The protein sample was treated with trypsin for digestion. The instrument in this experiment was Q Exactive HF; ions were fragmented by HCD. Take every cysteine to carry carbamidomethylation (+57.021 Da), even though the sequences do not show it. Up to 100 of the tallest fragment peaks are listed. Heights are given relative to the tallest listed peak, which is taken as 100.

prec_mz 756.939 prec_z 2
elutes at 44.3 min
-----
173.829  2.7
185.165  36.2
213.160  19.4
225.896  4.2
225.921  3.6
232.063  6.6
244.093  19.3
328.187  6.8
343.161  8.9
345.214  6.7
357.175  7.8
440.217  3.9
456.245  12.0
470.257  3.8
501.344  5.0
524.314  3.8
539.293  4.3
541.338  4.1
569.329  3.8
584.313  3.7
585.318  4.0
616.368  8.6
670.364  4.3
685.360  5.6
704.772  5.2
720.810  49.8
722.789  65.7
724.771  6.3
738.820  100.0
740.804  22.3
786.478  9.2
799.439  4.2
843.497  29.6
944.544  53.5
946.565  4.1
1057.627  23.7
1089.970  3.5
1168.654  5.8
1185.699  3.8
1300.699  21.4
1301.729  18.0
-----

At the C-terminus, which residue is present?
K (lysine).

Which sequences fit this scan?
IVDQLTGGIDQLLK, very strong

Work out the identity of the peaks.
944.544  y9
185.165  a2
843.497  y8
1057.627  y10
1300.699  y12
213.160  b2
456.245  b4
786.478  y7
343.161  int. VDQ
616.368  y5
357.175  int. DQL
328.187  b3
1168.654  y11-NH3
501.344  y4
541.338  a5
1185.699  y11
569.329  b5

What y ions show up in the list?
y4, y5, y7, y8, y9, y10, y11 and y12.

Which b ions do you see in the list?
b2, b3, b4 and b5.

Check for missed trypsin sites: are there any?
No missed sites.